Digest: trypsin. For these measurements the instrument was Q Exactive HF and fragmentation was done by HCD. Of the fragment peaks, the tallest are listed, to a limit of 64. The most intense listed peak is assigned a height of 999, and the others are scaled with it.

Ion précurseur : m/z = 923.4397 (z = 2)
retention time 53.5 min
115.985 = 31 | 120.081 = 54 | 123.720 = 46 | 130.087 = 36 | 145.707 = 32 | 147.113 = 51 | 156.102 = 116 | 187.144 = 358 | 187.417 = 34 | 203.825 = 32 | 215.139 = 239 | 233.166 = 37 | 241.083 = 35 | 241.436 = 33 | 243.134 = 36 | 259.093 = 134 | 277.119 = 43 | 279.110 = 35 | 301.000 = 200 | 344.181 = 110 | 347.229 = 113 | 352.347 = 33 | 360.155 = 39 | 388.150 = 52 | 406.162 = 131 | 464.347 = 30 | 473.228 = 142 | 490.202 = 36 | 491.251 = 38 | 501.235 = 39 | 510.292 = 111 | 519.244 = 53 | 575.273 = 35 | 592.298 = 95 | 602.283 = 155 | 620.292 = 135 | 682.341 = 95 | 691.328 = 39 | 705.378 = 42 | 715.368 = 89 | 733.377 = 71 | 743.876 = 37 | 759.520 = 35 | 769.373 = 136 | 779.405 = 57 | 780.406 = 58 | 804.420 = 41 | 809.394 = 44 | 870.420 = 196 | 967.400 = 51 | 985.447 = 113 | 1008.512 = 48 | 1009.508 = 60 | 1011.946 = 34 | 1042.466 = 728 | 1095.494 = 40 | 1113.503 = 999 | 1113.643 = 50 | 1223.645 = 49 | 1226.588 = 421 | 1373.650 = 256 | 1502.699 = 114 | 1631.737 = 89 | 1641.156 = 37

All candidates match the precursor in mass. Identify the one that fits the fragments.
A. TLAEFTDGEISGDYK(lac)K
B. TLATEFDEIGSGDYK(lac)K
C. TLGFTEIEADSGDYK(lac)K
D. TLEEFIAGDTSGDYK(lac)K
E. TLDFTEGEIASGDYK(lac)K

Option D.

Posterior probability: 0.90
Matched peaks: imm. F at 120.081 | y1-NH3 at 130.087 | y1 at 147.113 | a2 at 187.144 | b2 at 215.139 | EE-H2O internal at 241.083 | LE internal at 243.134 | EE internal at 259.093 | EF internal at 277.119 | b3 at 344.181 | y2 at 347.229 | EEF-H2O internal at 388.150 | EEF internal at 406.162 | b4 at 473.228 | y3 at 510.292 | LEEF internal at 519.244 | a5 at 592.298 | b5-H2O at 602.283 | b5 at 620.292 | y5 at 682.341 | a6 at 705.378 | b6-H2O at 715.368 | b6 at 733.377 | y6 at 769.373 | b7 at 804.420 | y7 at 870.420 | y8 at 985.447 | y9 at 1042.466 | y10-H2O at 1095.494 | y10 at 1113.503 | y11 at 1226.588 | y12 at 1373.650 | y13 at 1502.699 | y14 at 1631.737